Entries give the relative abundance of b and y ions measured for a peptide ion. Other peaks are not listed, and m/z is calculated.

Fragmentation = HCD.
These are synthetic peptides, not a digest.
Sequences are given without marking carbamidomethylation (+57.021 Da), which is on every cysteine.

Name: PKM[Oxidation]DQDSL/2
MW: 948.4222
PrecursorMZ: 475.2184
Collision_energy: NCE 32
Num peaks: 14
132.102 100 y1
219.134 93 y2
226.155 48 b2
244.612 13 b4(2+)
308.642 6 b5(2+)
334.161 16 y3
366.155 52 b6(2+)
373.190 10 b3
409.671 21 b7(2+)
488.217 33 b4
616.276 42 b5
731.303 44 b6
818.335 39 b7
852.377 18 y7

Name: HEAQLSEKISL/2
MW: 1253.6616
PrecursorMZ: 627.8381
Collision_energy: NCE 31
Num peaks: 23
110.071 62 imm H
132.102 5 y1
219.134 28 y2
267.109 74 b2
332.218 7 y3
333.664 4 b6(2+)
338.146 15 b3
460.313 9 y4
462.233 6 b8(2+)
466.204 30 b4
518.775 100 b9(2+)
562.291 40 b10(2+)
579.289 46 b5
589.356 4 y5
666.321 27 b6
676.388 12 y6
789.472 5 y7
795.363 96 b7
917.530 6 y8
923.458 54 b8
988.567 27 y9
1036.542 5 b9
1117.610 9 y10

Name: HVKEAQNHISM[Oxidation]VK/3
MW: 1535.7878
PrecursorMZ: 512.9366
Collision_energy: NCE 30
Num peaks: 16
147.113 18 y1
237.135 68 b2
246.181 11 y2
365.699 11 y6(2+)
472.738 32 b8(2+)
480.249 29 y4
522.269 11 y9(2+)
529.281 11 b9(2+)
586.790 7 y10(2+)
593.333 25 y5
646.314 18 b11(2+)
650.838 100 y11(2+)
695.848 7 b12(2+)
700.372 39 y12(2+)
730.392 7 y6
844.435 4 y7

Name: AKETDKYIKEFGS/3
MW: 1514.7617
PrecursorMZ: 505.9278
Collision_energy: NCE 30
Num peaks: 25
106.050 43 y1
163.071 22 y2
200.139 39 b2
310.140 5 y3
329.182 12 b3
337.179 4 b6(2+)
418.711 14 b7(2+)
422.216 14 y7(2+)
475.253 8 b8(2+)
486.263 14 y8(2+)
539.301 3 b9(2+)
543.777 5 y9(2+)
545.257 23 b5
567.277 59 y5
594.301 20 y10(2+)
603.822 13 b10(2+)
658.822 100 y11(2+)
673.352 26 b6
677.356 14 b11(2+)
680.361 52 y6
705.867 18 b12(2+)
722.870 22 y12(2+)
836.415 6 b7
843.425 28 y7
949.499 4 b8

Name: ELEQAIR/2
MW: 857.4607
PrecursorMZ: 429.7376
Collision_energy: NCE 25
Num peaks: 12
175.119 54 y1
243.134 18 b2
244.153 6 y4(2+)
288.203 43 y2
308.674 11 y5(2+)
359.240 88 y3
365.216 6 y6(2+)
372.177 2 b3
487.299 83 y4
571.272 1 b5
616.341 100 y5
729.425 4 y6